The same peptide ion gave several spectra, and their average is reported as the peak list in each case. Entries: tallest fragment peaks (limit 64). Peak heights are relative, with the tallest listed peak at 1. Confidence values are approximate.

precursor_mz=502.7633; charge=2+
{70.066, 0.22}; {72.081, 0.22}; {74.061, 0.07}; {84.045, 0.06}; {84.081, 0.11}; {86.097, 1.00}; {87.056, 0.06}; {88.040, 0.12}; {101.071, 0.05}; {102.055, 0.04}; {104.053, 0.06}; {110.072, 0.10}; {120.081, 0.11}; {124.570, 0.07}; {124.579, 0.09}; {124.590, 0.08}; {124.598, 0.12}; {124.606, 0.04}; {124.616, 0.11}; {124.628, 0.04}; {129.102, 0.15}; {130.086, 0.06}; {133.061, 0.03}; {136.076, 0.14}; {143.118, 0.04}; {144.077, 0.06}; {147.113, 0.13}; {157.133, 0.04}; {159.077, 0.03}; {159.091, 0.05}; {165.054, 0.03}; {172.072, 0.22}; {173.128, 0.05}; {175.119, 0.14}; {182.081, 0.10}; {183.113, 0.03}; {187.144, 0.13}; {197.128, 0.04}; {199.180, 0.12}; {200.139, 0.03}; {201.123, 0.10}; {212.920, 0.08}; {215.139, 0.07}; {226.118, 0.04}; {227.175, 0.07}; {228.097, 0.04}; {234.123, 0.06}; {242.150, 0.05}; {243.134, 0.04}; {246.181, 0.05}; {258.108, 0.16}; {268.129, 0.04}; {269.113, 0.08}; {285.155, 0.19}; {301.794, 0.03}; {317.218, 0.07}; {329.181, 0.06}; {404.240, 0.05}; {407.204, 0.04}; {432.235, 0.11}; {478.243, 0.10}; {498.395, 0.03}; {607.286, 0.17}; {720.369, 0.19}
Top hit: NGLLEATMR
Certainty: very strong, 99%
Modified residues: none
Calculated monoisotopic mass: 1003.5121 Da
Matched intensity: 38%
Assignments: {"175.119": "y1", "407.204": "y3", "478.243": "y4", "607.286": "y5", "720.369": "y6", "172.072": "b2", "285.155": "b3", "268.129": "b3-NH3", "87.056": "a1", "144.077": "a2", "74.061": "Imm-T", "84.045": "Imm-E-H2O", "86.097": "Imm-L/I", "102.055": "Imm-E", "104.053": "Imm-M"}

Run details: Source species: Escherichia coli. Spectra were acquired by HCD fragmentation.